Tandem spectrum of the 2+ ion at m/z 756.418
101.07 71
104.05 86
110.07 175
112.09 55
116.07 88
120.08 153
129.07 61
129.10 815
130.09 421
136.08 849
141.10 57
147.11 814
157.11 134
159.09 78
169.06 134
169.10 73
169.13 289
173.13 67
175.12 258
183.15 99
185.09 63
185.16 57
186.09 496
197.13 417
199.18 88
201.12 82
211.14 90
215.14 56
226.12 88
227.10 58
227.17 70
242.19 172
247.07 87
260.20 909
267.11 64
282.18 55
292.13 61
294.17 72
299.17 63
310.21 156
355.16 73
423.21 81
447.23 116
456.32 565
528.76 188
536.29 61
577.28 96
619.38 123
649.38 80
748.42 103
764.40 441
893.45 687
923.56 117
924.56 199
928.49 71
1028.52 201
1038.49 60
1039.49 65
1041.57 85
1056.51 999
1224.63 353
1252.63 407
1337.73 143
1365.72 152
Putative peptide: RHELLDEYPVLK
Probability correct: 0.99
Modifications: none
Elemental formula: C69H110N18O20
Monoisotopic mass: 1510.8144 Da
Share of listed intensity explained: 75%
Ions assigned:
110.07  imm(H)
112.09  imm(R-NH3)
129.10  y1-H2O
130.09  y1-NH3
136.08  imm(Y)
147.11  y1
169.13  PV-CO internal
197.13  PV internal
199.18  LL-CO internal
227.17  LL internal
242.19  y2-H2O
260.20  y2
267.11  HE internal
294.17  b2
310.21  PVL internal
423.21  b3
447.23  b7^2
456.32  y4
528.76  b8^2
536.29  b4
577.28  b9^2
619.38  y5
649.38  b5
748.42  y6
764.40  b6
893.45  b7
1028.52  a8
1038.49  b8-H2O
1039.49  b8-NH3
1056.51  b8
1224.63  a10
1252.63  b10
1365.72  b11

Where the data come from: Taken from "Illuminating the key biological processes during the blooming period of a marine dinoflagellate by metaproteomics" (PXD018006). Sample: Prorocentrum donghaiense. The sample: material: cells (field phytoplankton); setting: coastal sea, dinoflagellate bloom area; extract: tryptic peptides, high-pH reversed-phase fraction. The digestion used trypsin. Mass spectrometer: Q Exactive HF. Fragmentation method: HCD.